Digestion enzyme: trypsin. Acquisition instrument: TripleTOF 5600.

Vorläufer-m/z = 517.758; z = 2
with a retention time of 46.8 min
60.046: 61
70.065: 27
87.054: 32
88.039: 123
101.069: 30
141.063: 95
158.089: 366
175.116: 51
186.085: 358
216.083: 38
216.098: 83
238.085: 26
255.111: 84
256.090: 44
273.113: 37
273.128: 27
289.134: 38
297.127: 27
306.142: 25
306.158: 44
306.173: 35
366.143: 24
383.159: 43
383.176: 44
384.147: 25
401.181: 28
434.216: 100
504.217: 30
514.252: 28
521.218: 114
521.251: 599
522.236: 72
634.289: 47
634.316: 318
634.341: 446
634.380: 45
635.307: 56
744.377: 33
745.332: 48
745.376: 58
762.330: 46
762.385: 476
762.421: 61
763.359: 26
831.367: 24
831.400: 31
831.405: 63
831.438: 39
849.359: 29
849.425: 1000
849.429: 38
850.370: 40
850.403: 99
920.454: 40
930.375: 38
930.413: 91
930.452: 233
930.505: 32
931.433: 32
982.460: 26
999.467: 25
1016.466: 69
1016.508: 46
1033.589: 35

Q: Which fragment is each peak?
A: 175.116 [y1], 306.158 [y2], 434.216 [y3], 521.251 [y4], 634.341 [y5], 762.385 [y6], 849.425 [y7], 920.454 [y8], 186.085 [b2], 273.113 [b3], 401.181 [b4], 514.252 [b5], 289.134 [y2-NH3], 504.217 [y4-NH3], 744.377 [y6-H2O], 745.376 [y6-NH3], 831.405 [y7-H2O], 255.111 [b3-H2O], 256.090 [b3-NH3], 383.159 [b4-H2O], 384.147 [b4-NH3], 87.054 [a1], 158.089 [a2], 216.098 [SQ internal], 60.046 [imm S], 101.069 [imm Q]

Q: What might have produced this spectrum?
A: NASQLSQMR (99%)

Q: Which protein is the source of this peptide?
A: Small ribosomal subunit protein bS20 (rpsT, A5VJ88, Limosilactobacillus reuteri), residues 21 to 29.

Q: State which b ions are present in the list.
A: b2, b3, b4 and b5.